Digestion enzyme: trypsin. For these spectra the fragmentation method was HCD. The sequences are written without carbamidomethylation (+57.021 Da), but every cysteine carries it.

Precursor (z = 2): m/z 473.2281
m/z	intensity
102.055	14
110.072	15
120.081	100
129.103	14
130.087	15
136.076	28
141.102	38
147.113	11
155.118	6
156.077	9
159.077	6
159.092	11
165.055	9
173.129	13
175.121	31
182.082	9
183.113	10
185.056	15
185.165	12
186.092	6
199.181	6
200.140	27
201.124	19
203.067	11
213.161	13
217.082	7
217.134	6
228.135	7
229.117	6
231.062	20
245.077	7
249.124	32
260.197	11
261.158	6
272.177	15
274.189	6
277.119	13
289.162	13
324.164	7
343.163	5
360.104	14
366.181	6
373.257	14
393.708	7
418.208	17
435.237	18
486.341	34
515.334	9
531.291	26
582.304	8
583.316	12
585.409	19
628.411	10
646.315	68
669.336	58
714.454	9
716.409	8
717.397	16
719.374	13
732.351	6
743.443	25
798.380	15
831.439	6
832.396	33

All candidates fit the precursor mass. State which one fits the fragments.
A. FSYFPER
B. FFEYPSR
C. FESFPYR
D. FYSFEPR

Choice C, FESFPYR.

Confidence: confident, 98%
Matched peaks:
- immonium E, 102.055
- immonium F, 120.081
- immonium Y, 136.076
- y1, 175.121
- a2, 249.124
- b2, 277.119
- y3-NH3, 418.208
- y3, 435.237
- y4, 582.304
- y5, 669.336
- y6, 798.380